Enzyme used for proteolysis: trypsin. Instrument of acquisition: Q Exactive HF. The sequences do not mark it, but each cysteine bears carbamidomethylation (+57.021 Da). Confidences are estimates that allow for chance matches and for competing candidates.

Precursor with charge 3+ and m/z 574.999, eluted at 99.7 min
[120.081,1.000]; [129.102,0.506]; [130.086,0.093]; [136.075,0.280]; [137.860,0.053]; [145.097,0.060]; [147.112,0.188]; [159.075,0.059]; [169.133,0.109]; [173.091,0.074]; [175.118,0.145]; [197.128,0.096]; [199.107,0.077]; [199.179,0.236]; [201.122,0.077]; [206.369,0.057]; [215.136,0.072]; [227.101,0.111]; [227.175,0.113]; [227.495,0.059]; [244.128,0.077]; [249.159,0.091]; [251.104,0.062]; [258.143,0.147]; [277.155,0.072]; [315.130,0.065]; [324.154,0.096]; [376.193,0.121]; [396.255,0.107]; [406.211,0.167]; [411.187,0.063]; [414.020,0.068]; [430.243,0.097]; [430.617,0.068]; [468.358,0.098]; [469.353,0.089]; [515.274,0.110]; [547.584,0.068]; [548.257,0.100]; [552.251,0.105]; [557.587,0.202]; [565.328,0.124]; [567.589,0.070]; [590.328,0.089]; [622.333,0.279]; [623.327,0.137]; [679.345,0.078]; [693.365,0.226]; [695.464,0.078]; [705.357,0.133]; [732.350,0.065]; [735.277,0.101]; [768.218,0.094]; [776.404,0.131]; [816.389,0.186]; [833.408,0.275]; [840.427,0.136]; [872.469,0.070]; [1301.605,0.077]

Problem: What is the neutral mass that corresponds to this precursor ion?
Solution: 1721.975 Da = 3 × (m/z − 1.00728).

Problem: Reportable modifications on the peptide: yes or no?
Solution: No modification to report.

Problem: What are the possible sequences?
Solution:
1) LLKLPEPVQDAIMQK - 99%

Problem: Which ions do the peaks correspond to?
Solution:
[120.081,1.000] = unknown; [129.102,0.506] = y(1)-H2O+; [130.086,0.093] = y(1)-NH3+; [136.075,0.280] = unknown; [137.860,0.053] = unknown; [145.097,0.060] = unknown; [147.112,0.188] = y(1)+; [159.075,0.059] = unknown; [169.133,0.109] = b(3)-H2O++; [173.091,0.074] = unknown; [175.118,0.145] = unknown; [197.128,0.096] = unknown; [199.107,0.077] = unknown; [199.179,0.236] = a(2)+; [201.122,0.077] = unknown; [206.369,0.057] = unknown; [215.136,0.072] = unknown; [227.101,0.111] = unknown; [227.175,0.113] = b(2)+; [227.495,0.059] = unknown; [244.128,0.077] = unknown; [249.159,0.091] = unknown; [251.104,0.062] = unknown; [258.143,0.147] = y(2)-NH3+; [277.155,0.072] = unknown; [315.130,0.065] = int. QDA; [324.154,0.096] = int. PEP; [376.193,0.121] = unknown; [396.255,0.107] = b(7)++; [406.211,0.167] = y(3)+; [411.187,0.063] = unknown; [414.020,0.068] = unknown; [430.243,0.097] = unknown; [430.617,0.068] = unknown; [468.358,0.098] = b(4)+; [469.353,0.089] = unknown; [515.274,0.110] = y(9)++; [547.584,0.068] = unknown; [548.257,0.100] = unknown; [552.251,0.105] = unknown; [557.587,0.202] = unknown; [565.328,0.124] = unknown; [567.589,0.070] = unknown; [590.328,0.089] = y(5)+; [622.333,0.279] = unknown; [623.327,0.137] = unknown; [679.345,0.078] = unknown; [693.365,0.226] = unknown; [695.464,0.078] = unknown; [705.357,0.133] = y(6)+; [732.350,0.065] = unknown; [735.277,0.101] = unknown; [768.218,0.094] = unknown; [776.404,0.131] = unknown; [816.389,0.186] = y(7)-NH3+; [833.408,0.275] = y(7)+; [840.427,0.136] = unknown; [872.469,0.070] = unknown; [1301.605,0.077] = unknown

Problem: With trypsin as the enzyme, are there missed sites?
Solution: 1, located after K3.

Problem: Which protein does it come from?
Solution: Nucleoid occlusion protein (noc, A0ABM5M398), residues 167 to 181.

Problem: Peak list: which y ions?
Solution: y1, y3, y5, y6, y7 and y9.